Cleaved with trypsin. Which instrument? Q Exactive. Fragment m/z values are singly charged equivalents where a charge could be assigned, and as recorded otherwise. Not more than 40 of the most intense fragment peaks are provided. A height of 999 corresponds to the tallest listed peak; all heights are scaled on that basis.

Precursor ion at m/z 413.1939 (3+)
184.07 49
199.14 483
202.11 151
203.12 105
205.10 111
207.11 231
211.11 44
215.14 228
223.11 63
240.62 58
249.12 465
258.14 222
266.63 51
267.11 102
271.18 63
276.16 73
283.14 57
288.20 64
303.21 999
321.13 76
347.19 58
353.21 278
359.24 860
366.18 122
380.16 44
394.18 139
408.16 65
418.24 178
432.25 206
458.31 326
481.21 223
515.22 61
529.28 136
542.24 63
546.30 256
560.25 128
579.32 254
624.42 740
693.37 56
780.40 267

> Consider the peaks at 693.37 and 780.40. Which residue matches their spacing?
It works out to 87.03, which fits serine (S) (residue mass 87.03).

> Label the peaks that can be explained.
303.21: y2 +KR, 418.24: y3 +D, 546.30: y4 +Q, 693.37: y5 +F, 347.19: y5^2+, 780.40: y6 +S, 529.28: y4-NH3, 394.18: b3-CH4SO, 481.21: b4-CH4SO, 267.11: a2

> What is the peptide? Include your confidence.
{"M[+15.9949]FYSFQDKR": "99%"}

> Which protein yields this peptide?
Serine/threonine-protein kinase 38-like (STK38L, Q9Y2H1), residues 153 to 161.

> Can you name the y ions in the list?
y2, y3, y4, y5 and y6.

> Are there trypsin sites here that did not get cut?
Yes, 1; the enzyme did not cut after K8.